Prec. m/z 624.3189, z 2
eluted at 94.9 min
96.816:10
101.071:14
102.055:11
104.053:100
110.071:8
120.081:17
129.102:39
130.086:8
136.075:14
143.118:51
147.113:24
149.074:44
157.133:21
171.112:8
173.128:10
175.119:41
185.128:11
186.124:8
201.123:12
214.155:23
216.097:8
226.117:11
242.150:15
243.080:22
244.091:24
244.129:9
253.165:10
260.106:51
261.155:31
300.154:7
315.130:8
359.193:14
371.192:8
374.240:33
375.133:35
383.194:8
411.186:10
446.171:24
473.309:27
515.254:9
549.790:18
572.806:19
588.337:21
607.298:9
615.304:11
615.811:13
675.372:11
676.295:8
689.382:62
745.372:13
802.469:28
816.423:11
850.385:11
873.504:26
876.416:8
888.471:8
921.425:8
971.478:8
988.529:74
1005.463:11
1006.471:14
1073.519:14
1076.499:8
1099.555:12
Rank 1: MQDAITN[+0.9840]VINK
Assignment confidence: 0.99
Chemical formula: C52H90N14O19S; Calculated mass: 1246.6227 Da; Intensity explained: 59%; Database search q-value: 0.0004
Ion assignments: 101.07 (imm Q) | 104.05 (imm M) | 129.10 (y1-H2O) | 130.09 (y1-NH3) | 147.11 (y1) | 157.13 (int. AI-CO) | 185.13 (int. AI) | 216.10 (int. QD-CO) | 243.08 (b2-NH3) | 244.09 (int. QD) | 244.13 (y2-NH3) | 260.11 (b2) | 261.16 (y2) | 300.15 (int. DAI) | 315.13 (int. QDA) | 374.24 (y3) | 375.13 (b3) | 446.17 (b4) | 473.31 (y4) | 549.79 (y10-H2O^2) | 588.34 (y5) | 615.81 (p-NH3^2) | 689.38 (y6) | 802.47 (y7) | 873.50 (y8) | 988.53 (y9) | 1099.56 (y10-NH3)

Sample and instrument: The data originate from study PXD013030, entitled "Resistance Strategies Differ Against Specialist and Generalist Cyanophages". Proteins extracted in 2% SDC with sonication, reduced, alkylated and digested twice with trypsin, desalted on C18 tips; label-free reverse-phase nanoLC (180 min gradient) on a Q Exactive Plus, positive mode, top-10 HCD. Conditions of this sample: organism: Synechococcus; treatment: cyanophage infection. Digestion enzyme: trypsin. Ions fragmented via HCD.